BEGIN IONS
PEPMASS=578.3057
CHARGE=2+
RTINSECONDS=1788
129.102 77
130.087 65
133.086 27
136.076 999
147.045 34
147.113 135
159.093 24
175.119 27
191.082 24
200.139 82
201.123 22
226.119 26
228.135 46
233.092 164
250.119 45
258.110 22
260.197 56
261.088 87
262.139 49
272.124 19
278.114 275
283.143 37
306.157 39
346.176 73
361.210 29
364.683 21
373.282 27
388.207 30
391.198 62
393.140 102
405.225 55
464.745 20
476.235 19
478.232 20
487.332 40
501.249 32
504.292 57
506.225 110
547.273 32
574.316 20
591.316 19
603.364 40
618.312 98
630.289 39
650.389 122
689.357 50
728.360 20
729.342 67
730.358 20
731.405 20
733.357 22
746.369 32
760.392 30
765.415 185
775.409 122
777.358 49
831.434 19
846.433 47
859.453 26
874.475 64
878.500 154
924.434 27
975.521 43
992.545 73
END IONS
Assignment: YNIDYNLIK (0.99)
Chemical formula: C54H82N12O16 | Calculated monoisotopic mass: 1154.5972 Da | Precursor error: -0.3 ppm | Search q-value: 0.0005 | Measured neutral mass: 1154.597 Da | Order not fixed by the main ion series: Y5-N6
Fragment ions:
m/z 147.113: y1
m/z 260.197: y2
m/z 373.282: y3
m/z 650.389: y5
m/z 765.415: y6
m/z 878.500: y7
m/z 992.545: y8
m/z 278.114: b2
m/z 391.198: b3
m/z 506.225: b4
m/z 129.102: y1-H2O
m/z 130.087: y1-NH3
m/z 975.521: y8-NH3
m/z 261.088: b2-NH3
m/z 250.119: a2
m/z 478.232: a4
m/z 200.139: internal NI-CO
m/z 228.135: internal NI
m/z 393.140: internal DYN
m/z 136.076: imm Y

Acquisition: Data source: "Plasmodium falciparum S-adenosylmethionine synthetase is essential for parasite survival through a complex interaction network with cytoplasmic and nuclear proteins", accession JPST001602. Sample details: organism: Plasmodium falciparum; strain: NF54; extract: streptavidin pull-down of biotinylated proteins; method: nanoLC-MS/MS Orbitrap Exploris 480 DDA positive mode. Enzymatic digestion was performed using trypsin. The peptide ions were fragmented by HCD.